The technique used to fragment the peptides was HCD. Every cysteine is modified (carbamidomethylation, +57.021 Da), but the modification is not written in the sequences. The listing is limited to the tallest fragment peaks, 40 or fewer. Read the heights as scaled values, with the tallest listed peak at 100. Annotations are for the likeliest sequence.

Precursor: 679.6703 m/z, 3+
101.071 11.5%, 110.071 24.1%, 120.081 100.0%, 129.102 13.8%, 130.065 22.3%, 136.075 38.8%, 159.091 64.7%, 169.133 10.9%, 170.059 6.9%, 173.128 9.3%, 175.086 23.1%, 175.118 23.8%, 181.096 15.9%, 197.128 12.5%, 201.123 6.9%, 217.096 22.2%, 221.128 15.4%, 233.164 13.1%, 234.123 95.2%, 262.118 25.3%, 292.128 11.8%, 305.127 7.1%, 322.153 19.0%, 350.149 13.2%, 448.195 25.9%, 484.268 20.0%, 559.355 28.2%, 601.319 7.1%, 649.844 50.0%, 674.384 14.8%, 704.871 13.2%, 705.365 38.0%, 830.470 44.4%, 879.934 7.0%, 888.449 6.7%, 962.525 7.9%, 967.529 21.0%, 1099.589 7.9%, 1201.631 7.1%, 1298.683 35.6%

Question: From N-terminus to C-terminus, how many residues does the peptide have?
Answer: 17 residues long.

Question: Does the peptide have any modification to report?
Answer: No, there is none to report.

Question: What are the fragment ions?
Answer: 175.118 [y1 +R], 559.355 [y5], 674.384 [y6 +D], 830.470 [y8 +GV], 967.529 [y9 +H], 484.268 [y9++], 1201.631 [y11 +SF], 601.319 [y11++], 1298.683 [y12 +P], 649.844 [y12++], 888.449 [y15++ +WYQ], 262.118 [b2 +NF], 448.195 [b3 +W], 704.871 [y13-H2O++], 705.365 [y13-NH3++], 879.934 [y15-NH3++], 234.123 [a2], 173.128 [internal LS-CO], 201.123 [internal LS], 292.128 [internal YQ], 322.153 [internal WY-CO], 350.149 [internal WY], 101.071 [imm(Q)], 110.071 [imm(H)], 120.081 [imm(F)], 136.075 [imm(Y)], 159.091 [imm(W)]

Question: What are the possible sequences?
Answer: NFWYQPSFHGVDLSALR - 0.99

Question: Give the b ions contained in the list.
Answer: b2 and b3.